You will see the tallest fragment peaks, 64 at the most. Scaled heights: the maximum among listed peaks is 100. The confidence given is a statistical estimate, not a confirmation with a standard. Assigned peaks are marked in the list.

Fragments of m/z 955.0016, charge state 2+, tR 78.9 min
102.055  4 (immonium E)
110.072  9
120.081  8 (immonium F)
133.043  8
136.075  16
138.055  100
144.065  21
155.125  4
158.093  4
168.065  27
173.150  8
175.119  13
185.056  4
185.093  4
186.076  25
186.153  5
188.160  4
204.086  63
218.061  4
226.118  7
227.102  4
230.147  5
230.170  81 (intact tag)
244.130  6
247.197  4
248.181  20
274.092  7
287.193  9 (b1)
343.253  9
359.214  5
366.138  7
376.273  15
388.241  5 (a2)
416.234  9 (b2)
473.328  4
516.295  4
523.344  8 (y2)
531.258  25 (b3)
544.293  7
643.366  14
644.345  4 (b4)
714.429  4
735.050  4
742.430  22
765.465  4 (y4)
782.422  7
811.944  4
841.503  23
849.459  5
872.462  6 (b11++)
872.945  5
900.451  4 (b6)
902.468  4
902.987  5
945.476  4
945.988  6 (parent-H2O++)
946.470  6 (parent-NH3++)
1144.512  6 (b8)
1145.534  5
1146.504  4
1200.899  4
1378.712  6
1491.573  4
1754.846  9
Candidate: [TMT6plex]-GEDIQQEDIEK[TMT6plex]F
Match confidence: fairly high
Molecular formula: C78[13C]8H135N17[15N]2O29
Theoretical neutral mass: 1907.9882 Da
Mass error: +0.2 ppm
Share of listed intensity explained: 25%
Backbone bonds with an ion: 8 of 11
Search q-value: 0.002
Source protein: Lipocalin/cytosolic fatty-acid binding domain-containing protein (LOC106781327, A0A9L0T441)
Protein positions: 169-180
Precursor neutral mass: 1907.989 Da
Specificity: one end was not made by the enzyme
Stretches of unproven order: E7-D8, I9-E10

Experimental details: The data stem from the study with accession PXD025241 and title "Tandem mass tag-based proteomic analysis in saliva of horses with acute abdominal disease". Taxon: Equus caballus. Sample details: material: saliva; mixed conditions: acute abdominal disease and healthy horses with pooled internal standard. Digest: trypsin. Source instrument: Q Exactive Plus.